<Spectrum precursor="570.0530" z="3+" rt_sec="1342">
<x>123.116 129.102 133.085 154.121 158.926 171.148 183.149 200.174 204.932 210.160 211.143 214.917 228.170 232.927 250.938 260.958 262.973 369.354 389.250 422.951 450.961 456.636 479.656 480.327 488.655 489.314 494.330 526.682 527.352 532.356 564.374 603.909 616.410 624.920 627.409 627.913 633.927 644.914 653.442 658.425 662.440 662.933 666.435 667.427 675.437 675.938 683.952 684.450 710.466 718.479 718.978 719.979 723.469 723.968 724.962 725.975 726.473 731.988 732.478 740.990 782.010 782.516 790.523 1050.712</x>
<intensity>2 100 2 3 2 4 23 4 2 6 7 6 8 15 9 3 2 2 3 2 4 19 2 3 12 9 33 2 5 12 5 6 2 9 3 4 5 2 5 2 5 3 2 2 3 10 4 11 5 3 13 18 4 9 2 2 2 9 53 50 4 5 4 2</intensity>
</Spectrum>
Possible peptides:
* KVPLIRKKSLRRTL (90%)
PTMs: none
Chemical formula: C77H146N26O17
Monoisotopic mass: 1707.1359 Da
Share of listed intensity explained: 37%
Precursor neutral mass: 1707.137 Da
Annotation:
- y3, 389.250
- y5, 658.425
- y12^2, 740.990
- y12^3, 494.330
- y13^2, 790.523
- y13^3, 527.352
- b2, 228.170
- b9, 1050.712
- y10-NH3^2, 627.409
- y11-NH3^2, 683.952
- y12-H2O^2, 731.988
- y12-NH3^2, 732.478
- y13-NH3^2, 782.010
- b2-H2O, 210.160
- b2-NH3, 211.143
- a2, 200.174
- prec-NH3^3, 564.374
- int(PLIR), 480.327
- y10-NH3^2 M+1, 627.913
- y13-NH3^2 M+1, 782.516

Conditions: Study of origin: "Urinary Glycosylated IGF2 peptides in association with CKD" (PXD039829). Sample: Homo sapiens. The sample: material: urine; method: CE-MS/MS, Orbitrap Velos, positive mode, HCD. Sample preparation did not include digestion with a protease.